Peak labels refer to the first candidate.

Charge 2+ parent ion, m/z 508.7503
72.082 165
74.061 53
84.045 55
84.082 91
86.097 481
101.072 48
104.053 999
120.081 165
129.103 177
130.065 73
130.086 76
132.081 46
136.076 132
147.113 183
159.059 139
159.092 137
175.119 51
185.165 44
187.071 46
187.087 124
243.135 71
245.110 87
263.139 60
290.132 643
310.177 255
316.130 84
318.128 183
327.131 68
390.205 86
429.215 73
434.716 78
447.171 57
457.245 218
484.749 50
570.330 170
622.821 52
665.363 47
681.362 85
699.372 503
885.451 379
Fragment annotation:
- 147.113: y1 +K
- 310.177: y2 +Y
- 457.245: y3 +F
- 570.330: y4 +I
- 699.372: y5 +E
- 885.451: y6 +W
- 318.128: b2 +MW
- 447.171: b3 +E
- 129.103: y1-H2O
- 130.086: y1-NH3
- 681.362: y5-H2O
- 434.716: y6-NH3^2
- 290.132: a2
- 243.135: internal EI
- 316.130: internal WE
- 390.205: internal EIF
- 429.215: internal WEI
- 84.045: imm(E-H2O)
- 84.082: imm(K-NH3)
- 86.097: imm(L/I)
- 104.053: imm(M)
- 120.081: imm(F)
- 136.076: imm(Y)
- 159.092: imm(W)
Suggested sequence: MWEIFYK
Estimated probability: 0.99
Mods: none; Elemental formula: C51H69N9O11S; Explained intensity: 82%; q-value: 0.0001; Observed mass: 1015.486 Da; Stretches of unproven order: none

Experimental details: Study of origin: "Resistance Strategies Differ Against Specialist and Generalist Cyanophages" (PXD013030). Sample conditions: organism: Synechococcus; treatment: cyanophage infection. The digestion used trypsin. Fragmentation: HCD; instrument: Q Exactive.